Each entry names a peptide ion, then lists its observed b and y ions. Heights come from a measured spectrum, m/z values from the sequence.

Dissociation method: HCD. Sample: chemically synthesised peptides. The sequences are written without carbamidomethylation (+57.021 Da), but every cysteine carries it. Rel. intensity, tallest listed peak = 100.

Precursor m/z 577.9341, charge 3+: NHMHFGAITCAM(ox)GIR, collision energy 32
picco 175.119 int. 18.0 <y1>
picco 246.634 int. 1.0 <y4++>
picco 252.109 int. 24.0 <b2>
picco 260.608 int. 4.0 <b4++>
picco 282.152 int. 2.0 <y5++>
picco 288.203 int. 2.0 <y2>
picco 334.142 int. 10.0 <b5++>
picco 345.224 int. 18.0 <y3>
picco 362.167 int. 10.0 <y6++>
picco 362.653 int. 82.0 <b6++>
picco 383.150 int. 17.0 <b3>
picco 398.171 int. 100.0 <b7++>
picco 412.691 int. 15.0 <y7++>
picco 454.713 int. 14.0 <b8++>
picco 469.233 int. 1.0 <y8++>
picco 505.237 int. 7.0 <b9++>
picco 520.208 int. 33.0 <b4>
picco 563.297 int. 44.0 <y5>
picco 585.253 int. 3.0 <b10++>
picco 620.771 int. 1.0 <b11++>
picco 667.277 int. 8.0 <b5>
picco 675.326 int. 2.0 <y12++>
picco 723.328 int. 50.0 <y6>
picco 740.846 int. 4.0 <y13++>
picco 795.336 int. 58.0 <b7>
picco 809.376 int. 2.0 <y14++>
picco 824.375 int. 72.0 <y7>
picco 908.420 int. 12.0 <b8>
picco 937.459 int. 10.0 <y8>
picco 1008.497 int. 3.0 <y9>
picco 1009.467 int. 3.0 <b9>
picco 1065.518 int. 6.0 <y10>
picco 1212.586 int. 2.0 <y11>

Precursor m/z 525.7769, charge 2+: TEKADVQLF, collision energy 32
picco 166.086 int. 100.0 <y1>
picco 231.098 int. 17.0 <b2>
picco 273.132 int. 4.0 <b5++>
picco 279.170 int. 47.0 <y2>
picco 322.666 int. 10.0 <b6++>
picco 359.193 int. 4.0 <b3>
picco 386.695 int. 22.0 <b7++>
picco 407.229 int. 2.0 <y3>
picco 430.230 int. 9.0 <b4>
picco 443.237 int. 2.0 <b8++>
picco 545.257 int. 29.0 <b5>
picco 644.325 int. 46.0 <b6>
picco 772.384 int. 75.0 <b7>
picco 820.456 int. 9.0 <y7>
picco 885.468 int. 17.0 <b8>

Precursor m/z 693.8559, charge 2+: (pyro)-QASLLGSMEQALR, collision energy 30
picco 175.119 int. 11.0 <y1>
picco 270.108 int. 3.0 <b3>
picco 288.203 int. 5.0 <y2>
picco 359.240 int. 3.0 <y3>
picco 383.193 int. 48.0 <b4>
picco 487.299 int. 6.0 <y4>
picco 496.277 int. 17.0 <b5>
picco 502.763 int. 4.0 <y9++>
picco 553.298 int. 6.0 <b6>
picco 559.305 int. 3.0 <y10++>
picco 616.341 int. 10.0 <y5>
picco 640.330 int. 2.0 <b7>
picco 747.382 int. 12.0 <y6>
picco 834.414 int. 14.0 <y7>
picco 891.435 int. 100.0 <y8>
picco 1004.519 int. 19.0 <y9>

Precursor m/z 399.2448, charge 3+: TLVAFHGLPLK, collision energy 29
picco 147.113 int. 88.0 <y1>
picco 215.139 int. 60.0 <b2>
picco 260.197 int. 18.0 <y2>
picco 314.207 int. 2.0 <b3>
picco 332.711 int. 100.0 <y6++>
picco 357.250 int. 100.0 <y3>
picco 385.245 int. 1.0 <b4>
picco 406.245 int. 67.0 <y7++>
picco 441.763 int. 66.0 <y8++>
picco 470.334 int. 14.0 <y4>
picco 491.298 int. 65.0 <y9++>
picco 527.355 int. 81.0 <y5>
picco 547.840 int. 5.0 <y10++>
picco 664.414 int. 68.0 <y6>
picco 811.482 int. 39.0 <y7>
picco 839.477 int. 4.0 <b8>
picco 882.520 int. 34.0 <y8>
picco 981.588 int. 1.0 <y9>

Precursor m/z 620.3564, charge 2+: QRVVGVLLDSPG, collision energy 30
picco 173.092 int. 100.0 <y2>
picco 260.124 int. 18.0 <y3>
picco 285.167 int. 2.0 <b2>
picco 320.200 int. 2.0 <b6++>
picco 375.151 int. 1.0 <y4>
picco 376.742 int. 6.0 <b7++>
picco 384.235 int. 2.0 <b3>
picco 433.285 int. 3.0 <b8++>
picco 483.304 int. 5.0 <b4>
picco 490.798 int. 5.0 <b9++>
picco 534.314 int. 3.0 <b10++>
picco 540.325 int. 2.0 <b5>
picco 601.319 int. 1.0 <y6>
picco 639.394 int. 22.0 <b6>
picco 752.478 int. 26.0 <b7>
picco 865.562 int. 14.0 <b8>
picco 980.589 int. 31.0 <b9>
picco 1067.621 int. 40.0 <b10>

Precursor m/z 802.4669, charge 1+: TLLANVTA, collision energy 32
picco 191.103 int. 11.0 <y2>
picco 215.139 int. 100.0 <b2>
picco 290.171 int. 3.0 <y3>
picco 328.223 int. 71.0 <b3>
picco 399.260 int. 29.0 <b4>
picco 513.303 int. 24.0 <b5>
picco 612.372 int. 39.0 <b6>
picco 713.419 int. 3.0 <b7>